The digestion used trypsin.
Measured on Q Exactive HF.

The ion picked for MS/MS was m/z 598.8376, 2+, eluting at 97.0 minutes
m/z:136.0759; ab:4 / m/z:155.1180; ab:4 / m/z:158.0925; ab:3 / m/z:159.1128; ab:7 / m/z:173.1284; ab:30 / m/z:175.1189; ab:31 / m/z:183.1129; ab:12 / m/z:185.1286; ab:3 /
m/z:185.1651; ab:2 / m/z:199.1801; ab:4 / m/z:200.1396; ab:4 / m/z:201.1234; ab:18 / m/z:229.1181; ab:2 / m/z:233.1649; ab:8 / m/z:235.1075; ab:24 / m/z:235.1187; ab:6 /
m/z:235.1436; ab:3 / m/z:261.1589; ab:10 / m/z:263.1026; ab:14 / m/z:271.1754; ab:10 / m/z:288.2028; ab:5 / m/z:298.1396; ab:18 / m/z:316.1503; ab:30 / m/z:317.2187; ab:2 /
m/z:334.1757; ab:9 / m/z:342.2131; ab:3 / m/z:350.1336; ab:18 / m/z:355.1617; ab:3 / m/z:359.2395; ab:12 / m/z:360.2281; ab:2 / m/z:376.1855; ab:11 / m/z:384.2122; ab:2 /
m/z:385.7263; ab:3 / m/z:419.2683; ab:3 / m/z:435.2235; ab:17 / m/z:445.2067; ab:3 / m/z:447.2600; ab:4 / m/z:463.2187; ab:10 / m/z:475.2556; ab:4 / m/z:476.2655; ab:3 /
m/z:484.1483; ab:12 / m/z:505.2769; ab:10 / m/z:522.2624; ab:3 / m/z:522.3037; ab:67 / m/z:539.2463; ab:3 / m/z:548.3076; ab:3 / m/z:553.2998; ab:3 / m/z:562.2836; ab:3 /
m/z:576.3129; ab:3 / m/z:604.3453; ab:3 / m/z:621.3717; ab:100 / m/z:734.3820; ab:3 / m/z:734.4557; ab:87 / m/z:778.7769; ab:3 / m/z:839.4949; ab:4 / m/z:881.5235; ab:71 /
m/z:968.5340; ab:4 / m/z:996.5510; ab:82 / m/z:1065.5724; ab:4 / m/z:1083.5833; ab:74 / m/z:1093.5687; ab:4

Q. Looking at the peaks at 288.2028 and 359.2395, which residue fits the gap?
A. A difference of 71.0367 is observed; it matches alanine (A), residue mass 71.0371.

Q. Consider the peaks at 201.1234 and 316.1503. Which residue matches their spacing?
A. The gap equals 115.0269 and corresponds to aspartate (D), which has a residue mass of 115.0269.

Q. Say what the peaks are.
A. 175.1189 = y1, 288.2028 = y2, 359.2395 = y3, 522.3037 = y4, 621.3717 = y5, 734.4557 = y6, 881.5235 = y7, 996.5510 = y8, 1083.5833 = y9, 201.1234 = b2, 316.1503 = b3, 463.2187 = b4, 158.0925 = y1-17, 271.1754 = y2-17, 342.2131 = y3-17, 505.2769 = y4-17, 604.3453 = y5-17, 1065.5724 = y9-18, 183.1129 = b2-18, 298.1396 = b3-18, 445.2067 = b4-18, 173.1284 = a2, 435.2235 = a4, 185.1286 = int AL, 233.1649 = int FL-28, 235.1075 = int YA, 261.1589 = int FL, 263.1026 = int DF, 334.1757 = int VYA, 350.1336 = int SDF, 360.2281 = int FLV, 376.1855 = int DFL, 447.2600 = int LVYA, 475.2556 = int DFLV, 136.0759 = Y immonium

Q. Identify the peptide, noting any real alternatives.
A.
1. LSDFLVYALR, 0.99

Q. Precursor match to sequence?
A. The calculated value is m/z 598.8373, and the resulting error is +0.4 ppm.

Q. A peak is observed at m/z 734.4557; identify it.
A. The peak at m/z 734.4557 is assigned to y6, which represents the last 6 residues (LVYALR), charge 1+.

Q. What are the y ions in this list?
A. y1, y2, y3, y4, y5, y6, y7, y8 and y9.